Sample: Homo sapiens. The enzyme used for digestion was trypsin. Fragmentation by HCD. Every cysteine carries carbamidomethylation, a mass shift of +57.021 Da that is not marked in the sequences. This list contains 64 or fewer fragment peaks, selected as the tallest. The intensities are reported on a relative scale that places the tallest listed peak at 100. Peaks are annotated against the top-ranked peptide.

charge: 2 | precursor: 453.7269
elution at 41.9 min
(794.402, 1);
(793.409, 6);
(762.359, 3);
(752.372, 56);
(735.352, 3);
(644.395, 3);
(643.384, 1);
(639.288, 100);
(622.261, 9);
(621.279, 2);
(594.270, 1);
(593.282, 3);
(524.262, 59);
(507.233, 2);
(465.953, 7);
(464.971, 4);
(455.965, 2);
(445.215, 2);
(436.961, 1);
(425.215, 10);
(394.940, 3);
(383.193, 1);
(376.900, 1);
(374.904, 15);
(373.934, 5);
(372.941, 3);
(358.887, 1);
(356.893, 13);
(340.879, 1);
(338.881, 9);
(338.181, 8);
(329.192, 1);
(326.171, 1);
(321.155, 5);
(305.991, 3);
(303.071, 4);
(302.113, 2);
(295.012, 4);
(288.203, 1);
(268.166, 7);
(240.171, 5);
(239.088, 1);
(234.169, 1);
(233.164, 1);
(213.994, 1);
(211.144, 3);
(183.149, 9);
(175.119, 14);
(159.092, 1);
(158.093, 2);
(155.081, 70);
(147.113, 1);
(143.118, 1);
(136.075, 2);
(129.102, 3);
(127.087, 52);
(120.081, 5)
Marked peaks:
- 175.119: y1
- 338.181: y2
- 524.262: y3
- 639.288: y4
- 752.372: y5
- 425.215: y6++
- 155.081: b2
- 268.166: b3
- 383.193: b4
- 158.093: y1-NH3
- 321.155: y2-NH3
- 507.233: y3-NH3
- 621.279: y4-H2O
- 622.261: y4-NH3
- 735.352: y5-NH3
- 127.087: a2
- 240.171: a3
- 445.215: prec-NH3++
- 183.149: internal-PL-CO
- 211.144: internal-PL
- 302.113: internal-N[+0.9840]W
- 326.171: internal-PLN[+0.9840]
- 136.075: imm(Y)
- 159.092: imm(W)
Peptide candidates:
1) GPLN[+0.9840]WYR - 0.99
Mods: deamidation on N4 | Elemental formula: C43H59N11O11 | Intensity explained: 79% | Protein match: Bifunctional epoxide hydrolase 2 (EPHX2, P34913) | Residues: 461-467 | Species: Homo sapiens | Observed mass: 905.439 Da